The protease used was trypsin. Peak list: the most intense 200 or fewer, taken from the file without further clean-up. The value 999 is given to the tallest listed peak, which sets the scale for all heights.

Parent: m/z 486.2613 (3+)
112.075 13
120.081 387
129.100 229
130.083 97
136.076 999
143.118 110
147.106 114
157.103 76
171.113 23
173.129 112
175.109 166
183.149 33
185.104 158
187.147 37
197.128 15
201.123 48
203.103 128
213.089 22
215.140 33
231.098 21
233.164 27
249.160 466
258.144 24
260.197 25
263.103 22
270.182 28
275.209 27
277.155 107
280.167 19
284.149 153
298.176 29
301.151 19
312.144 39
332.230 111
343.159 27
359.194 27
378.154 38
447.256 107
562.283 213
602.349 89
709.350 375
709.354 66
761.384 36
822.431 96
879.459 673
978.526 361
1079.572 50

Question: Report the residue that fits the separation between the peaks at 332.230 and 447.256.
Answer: The distance between the peaks is 115.026, which fits the residue mass of aspartate (D), 115.027.

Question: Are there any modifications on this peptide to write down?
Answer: No, none.

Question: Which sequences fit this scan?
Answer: YLTTVGLFDDGKK, probability 0.99

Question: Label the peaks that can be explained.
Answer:
120.081	Imm-F
136.076	Imm-Y
143.118	internal GL-CO
171.113	internal GL
173.129	internal TV-CO
175.109	internal TT-CO
197.128	internal LT-H2O
201.123	internal TV
203.103	internal TT
215.140	internal LT
249.160	a_2
258.144	internal TVG
263.103	internal FD
270.182	internal VGL
275.209	y_2
277.155	b_2
301.151	internal DGK
332.230	y_3
359.194	internal TTVG
447.256	y_4
562.283	y_5
709.350	y_6
822.431	y_7
879.459	y_8
978.526	y_9
1079.572	y_10